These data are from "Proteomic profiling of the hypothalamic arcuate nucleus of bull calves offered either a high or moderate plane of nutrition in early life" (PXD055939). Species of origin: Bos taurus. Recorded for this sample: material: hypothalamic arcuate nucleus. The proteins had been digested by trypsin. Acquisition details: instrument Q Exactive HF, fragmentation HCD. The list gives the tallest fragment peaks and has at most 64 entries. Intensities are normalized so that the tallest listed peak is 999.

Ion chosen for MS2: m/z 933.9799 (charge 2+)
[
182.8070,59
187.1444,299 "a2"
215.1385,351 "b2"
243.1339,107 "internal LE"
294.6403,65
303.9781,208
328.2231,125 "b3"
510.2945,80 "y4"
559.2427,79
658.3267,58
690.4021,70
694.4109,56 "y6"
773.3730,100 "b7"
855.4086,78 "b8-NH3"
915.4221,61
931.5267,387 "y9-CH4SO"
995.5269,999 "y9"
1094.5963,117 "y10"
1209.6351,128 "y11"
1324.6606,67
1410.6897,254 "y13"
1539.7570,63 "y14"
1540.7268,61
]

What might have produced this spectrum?
TILESNDVPGM(ox)LAYSLK
Confidence in the match: confident
Other candidates: none found

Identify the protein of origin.
26S proteasome non-ATPase regulatory subunit 1 (PSMD1, A0AAA9TQK0), residues 173 to 189.

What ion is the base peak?
m/z 995.5269 is due to y9, that is, the last 9 residues (PGMLAYSLK), charge 1+.

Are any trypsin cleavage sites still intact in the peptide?
Zero missed sites.